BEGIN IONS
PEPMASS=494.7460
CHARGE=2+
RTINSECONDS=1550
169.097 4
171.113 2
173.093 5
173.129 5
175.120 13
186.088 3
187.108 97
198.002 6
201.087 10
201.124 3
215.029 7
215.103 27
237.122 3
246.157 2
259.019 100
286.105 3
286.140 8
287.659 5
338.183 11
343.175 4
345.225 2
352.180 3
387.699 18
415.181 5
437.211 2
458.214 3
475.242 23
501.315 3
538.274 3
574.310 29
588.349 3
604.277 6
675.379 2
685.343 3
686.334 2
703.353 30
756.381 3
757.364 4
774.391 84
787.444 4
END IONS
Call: DVAEVHYR
Est. probability: 99%
Elemental formula: C43H65N13O14; Monoisotopic mass: 987.4774 Da; Mass error: +0.1 ppm; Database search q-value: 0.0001; Neutral mass: 987.477 Da; Residues the ladder does not order: D1-V2
Fragment annotation: a2 (187.108); y6 (774.391); y5 (703.353); y4 (574.310); b2 (215.103); y3 (475.242); y6^2 (387.699); y1 (175.120); y2 (338.183); int(AE) (201.087); b3 (286.140); y4^2 (287.659); int(AE-28) (173.093); b4 (415.181); y5-18^2 (343.175); y6-17 (757.364); y5-18 (685.343); y5^2 (352.180); y3-17 (458.214); y6-18 (756.381); int(VA) (171.113)

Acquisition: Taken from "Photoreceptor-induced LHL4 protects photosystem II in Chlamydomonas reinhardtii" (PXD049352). Taxon: Chlamydomonas reinhardtii. Mildly lysed cells crosslinked with DMTMM, thylakoids purified and separated by BN-PAGE; LHL4 bands excised, re-crosslinked, in-gel digested; 180 min LC gradient, Orbitrap Exploris 480, stepped HCD, charge 3-8. Proteins were subjected to digestion with trypsin. For these measurements the instrument was Orbitrap Exploris 480.